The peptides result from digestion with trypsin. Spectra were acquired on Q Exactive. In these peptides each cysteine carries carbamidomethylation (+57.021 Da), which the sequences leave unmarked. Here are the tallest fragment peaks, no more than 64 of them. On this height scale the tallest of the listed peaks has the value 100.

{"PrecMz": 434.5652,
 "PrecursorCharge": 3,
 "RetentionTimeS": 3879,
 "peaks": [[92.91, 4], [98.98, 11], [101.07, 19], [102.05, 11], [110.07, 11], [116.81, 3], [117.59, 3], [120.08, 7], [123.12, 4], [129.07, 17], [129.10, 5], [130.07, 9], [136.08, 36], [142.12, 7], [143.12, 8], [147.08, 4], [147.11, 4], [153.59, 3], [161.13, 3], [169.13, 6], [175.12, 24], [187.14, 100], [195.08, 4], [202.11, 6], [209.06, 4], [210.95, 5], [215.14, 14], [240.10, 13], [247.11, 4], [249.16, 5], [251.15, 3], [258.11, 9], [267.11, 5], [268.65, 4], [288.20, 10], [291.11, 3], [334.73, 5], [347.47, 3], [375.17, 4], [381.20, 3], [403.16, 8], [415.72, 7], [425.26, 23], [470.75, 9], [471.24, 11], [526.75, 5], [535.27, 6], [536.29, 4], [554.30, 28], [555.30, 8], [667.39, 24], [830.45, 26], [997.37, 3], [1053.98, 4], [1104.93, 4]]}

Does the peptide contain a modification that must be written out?
No modifications to list.

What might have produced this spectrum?
#1 TLEQYLEHLR, 99%

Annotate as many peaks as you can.
y(1) +R 175.12, y(2) +L 288.20, y(3) +H 425.26, y(4) +E 554.30, y(5) +L 667.39, y(6) +Y 830.45, y(6)++ 415.72, b(2) +TL 215.14, y(4)-H2O 536.29, y(4)-H2O++ 268.65, y(7)-H2O++ 470.75, y(7)-NH3++ 471.24, y(8)-H2O++ 535.27, a(2) 187.14, EQ-H2O internal 240.10, HL internal 251.15, EQ internal 258.11, EH internal 267.11, imm. Q 101.07, imm. E 102.05, imm. H 110.07, imm. Y 136.08